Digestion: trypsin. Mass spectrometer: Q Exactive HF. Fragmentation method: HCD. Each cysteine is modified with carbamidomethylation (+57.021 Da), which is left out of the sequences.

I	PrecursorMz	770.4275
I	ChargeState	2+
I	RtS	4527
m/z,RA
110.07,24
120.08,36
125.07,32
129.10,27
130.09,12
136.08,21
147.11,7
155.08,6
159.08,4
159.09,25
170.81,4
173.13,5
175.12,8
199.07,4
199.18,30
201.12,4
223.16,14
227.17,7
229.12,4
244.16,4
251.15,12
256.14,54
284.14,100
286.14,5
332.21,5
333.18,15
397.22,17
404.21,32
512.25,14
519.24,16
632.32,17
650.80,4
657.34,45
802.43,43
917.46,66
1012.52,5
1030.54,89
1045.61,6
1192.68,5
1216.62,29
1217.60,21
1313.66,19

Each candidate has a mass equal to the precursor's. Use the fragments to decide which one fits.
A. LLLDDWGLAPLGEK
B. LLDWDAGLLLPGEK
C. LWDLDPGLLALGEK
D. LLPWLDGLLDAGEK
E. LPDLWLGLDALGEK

Answer: D
In terms of matched b and y ions, the counts are 5 for A, 5 for B, 2 for C, 12 for D and 4 for E.

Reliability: secure, 99%
Fragment annotation: 129.10 [y1-H2O], 130.09 [y1-NH3], 147.11 [y1], 159.09 [imm. W], 199.18 [a2], 201.12 [internal LD-CO], 227.17 [b2], 229.12 [internal LD], 256.14 [internal PW-CO], 284.14 [internal PW], 286.14 [internal LDG], 333.18 [y3], 397.22 [internal LPW], 404.21 [y4], 512.25 [internal PWLD], 519.24 [y5], 632.32 [y6], 657.34 [y12++], 802.43 [y8], 917.46 [y9], 1012.52 [y10-H2O], 1030.54 [y10], 1216.62 [y11], 1313.66 [y12]